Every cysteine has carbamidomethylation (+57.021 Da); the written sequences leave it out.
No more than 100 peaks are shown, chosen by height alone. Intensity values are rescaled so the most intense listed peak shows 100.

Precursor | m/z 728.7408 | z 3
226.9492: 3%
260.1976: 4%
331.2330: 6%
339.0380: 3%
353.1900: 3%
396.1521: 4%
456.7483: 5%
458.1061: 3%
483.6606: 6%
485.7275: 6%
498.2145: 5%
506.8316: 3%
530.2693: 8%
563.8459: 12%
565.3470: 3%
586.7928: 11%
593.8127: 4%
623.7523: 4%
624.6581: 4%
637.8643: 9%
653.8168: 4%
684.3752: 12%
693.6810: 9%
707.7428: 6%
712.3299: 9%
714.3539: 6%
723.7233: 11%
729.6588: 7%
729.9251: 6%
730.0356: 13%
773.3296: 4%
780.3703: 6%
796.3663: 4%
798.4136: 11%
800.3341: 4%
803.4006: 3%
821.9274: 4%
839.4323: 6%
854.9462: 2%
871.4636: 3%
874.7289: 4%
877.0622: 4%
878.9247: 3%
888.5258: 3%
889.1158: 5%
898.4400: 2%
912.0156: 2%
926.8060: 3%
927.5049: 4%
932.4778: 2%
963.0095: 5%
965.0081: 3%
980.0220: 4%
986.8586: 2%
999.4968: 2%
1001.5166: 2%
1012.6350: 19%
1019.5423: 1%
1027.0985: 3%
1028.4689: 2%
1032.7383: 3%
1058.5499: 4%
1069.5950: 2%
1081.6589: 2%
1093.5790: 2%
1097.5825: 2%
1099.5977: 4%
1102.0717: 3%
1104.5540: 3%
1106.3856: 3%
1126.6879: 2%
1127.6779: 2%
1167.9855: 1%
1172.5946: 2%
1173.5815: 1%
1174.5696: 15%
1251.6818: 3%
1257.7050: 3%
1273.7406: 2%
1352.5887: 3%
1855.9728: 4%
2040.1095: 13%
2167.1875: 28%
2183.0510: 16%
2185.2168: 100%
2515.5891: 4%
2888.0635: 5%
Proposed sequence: RPISADSAIM[Oxidation]NPASK[hydroxyisobutyryl]VIALK (prob. 35%)
Neutral mass: 2183.201 Da
Identified fragments:
1012.64	y9
563.85	y10++
798.41	b8
586.79	b11++
714.35	b14++
331.23	y3
963.01	b18++
927.50	b17++
1058.55	b10
260.20	y2
821.93	y15-NH3++
506.83	y9++
1126.69	y10
1172.59	b11
1273.74	y11
1019.54	b19++

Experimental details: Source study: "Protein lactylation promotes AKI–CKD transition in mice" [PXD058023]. The material is from Mus musculus. Recorded for this sample: material: kidney. Peptides were generated by digestion with trypsin. The peptides were measured on timsTOF Pro. Fragments with a clear isotope pattern were recalculated as singly charged ions.